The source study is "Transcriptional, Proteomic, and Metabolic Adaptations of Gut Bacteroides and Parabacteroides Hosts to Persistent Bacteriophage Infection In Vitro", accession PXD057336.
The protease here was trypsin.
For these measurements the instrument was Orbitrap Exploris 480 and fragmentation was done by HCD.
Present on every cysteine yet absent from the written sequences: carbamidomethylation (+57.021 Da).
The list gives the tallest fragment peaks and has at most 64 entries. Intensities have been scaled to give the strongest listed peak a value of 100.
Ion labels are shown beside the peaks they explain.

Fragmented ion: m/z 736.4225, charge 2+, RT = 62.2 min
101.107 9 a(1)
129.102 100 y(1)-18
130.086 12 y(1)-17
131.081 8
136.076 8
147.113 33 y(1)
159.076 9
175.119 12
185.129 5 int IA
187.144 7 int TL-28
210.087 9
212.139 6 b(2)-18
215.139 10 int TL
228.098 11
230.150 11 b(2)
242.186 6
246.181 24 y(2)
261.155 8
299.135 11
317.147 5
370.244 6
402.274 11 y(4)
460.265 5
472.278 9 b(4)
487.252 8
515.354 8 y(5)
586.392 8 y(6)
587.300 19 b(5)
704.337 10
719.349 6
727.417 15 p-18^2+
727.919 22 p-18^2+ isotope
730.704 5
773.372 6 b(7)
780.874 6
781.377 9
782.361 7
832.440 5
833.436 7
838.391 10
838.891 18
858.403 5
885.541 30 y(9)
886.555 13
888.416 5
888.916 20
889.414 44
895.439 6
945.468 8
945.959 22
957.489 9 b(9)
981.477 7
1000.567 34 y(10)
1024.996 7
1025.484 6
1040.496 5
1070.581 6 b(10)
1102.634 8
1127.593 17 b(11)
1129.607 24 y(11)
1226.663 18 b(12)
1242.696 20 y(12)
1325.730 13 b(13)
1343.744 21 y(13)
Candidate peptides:
- KTLEN(+0.98)GEIALGVVK (firm, 99%)
Modifications: deamidation on N5; Molecular formula: C65H114N16O22; Calculated monoisotopic mass: 1470.8294 Da; Mass error: +0.7 ppm; Share of listed intensity explained: 60%; Cleavages seen: 12 of 13; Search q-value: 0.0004; Organism: Bacteroides intestinalis